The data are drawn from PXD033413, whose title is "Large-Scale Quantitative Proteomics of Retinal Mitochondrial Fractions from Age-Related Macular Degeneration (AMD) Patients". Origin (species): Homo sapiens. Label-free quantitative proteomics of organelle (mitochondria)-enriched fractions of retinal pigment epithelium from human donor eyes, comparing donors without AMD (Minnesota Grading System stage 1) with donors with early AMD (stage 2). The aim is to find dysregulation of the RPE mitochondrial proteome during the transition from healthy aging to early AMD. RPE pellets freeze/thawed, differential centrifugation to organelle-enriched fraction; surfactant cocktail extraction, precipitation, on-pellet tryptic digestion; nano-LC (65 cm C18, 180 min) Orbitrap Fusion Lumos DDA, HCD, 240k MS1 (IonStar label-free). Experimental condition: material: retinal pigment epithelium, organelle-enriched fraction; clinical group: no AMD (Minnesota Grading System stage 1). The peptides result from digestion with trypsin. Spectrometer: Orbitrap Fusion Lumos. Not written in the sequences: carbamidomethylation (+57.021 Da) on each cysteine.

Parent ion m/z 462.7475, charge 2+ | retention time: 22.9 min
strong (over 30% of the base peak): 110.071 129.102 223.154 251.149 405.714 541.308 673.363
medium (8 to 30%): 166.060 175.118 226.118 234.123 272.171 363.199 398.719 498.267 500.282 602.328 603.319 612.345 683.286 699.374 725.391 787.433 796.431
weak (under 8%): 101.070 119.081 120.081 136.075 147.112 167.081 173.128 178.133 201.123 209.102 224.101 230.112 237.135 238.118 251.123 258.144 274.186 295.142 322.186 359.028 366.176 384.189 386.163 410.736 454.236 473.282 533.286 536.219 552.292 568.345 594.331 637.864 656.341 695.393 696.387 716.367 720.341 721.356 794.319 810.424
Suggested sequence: AGPSAPATPR
Reliability: 99%
Close rivals: none
PTMs: none | Error: -2.2 ppm | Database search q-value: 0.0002 | Source protein: Sodium- and chloride-dependent GABA transporter 2 (SLC6A13, Q9NSD5) | Residues: 580-589 | Species: Homo sapiens | Precursor neutral mass: 923.480 Da | Cleavage: one end was not made by the enzyme
Fragment annotation: a2 = 101.070 | y1 = 175.118 | b3 = 226.118 | y2 = 272.171 | b4-H2O = 295.142 | b5-H2O = 366.176 | b5 = 384.189 | y8++ = 398.719 | prec-NH3++ = 454.236 | y5 = 541.308 | y6-H2O = 594.331 | y6 = 612.345 | y7 = 699.374 | y8 = 796.431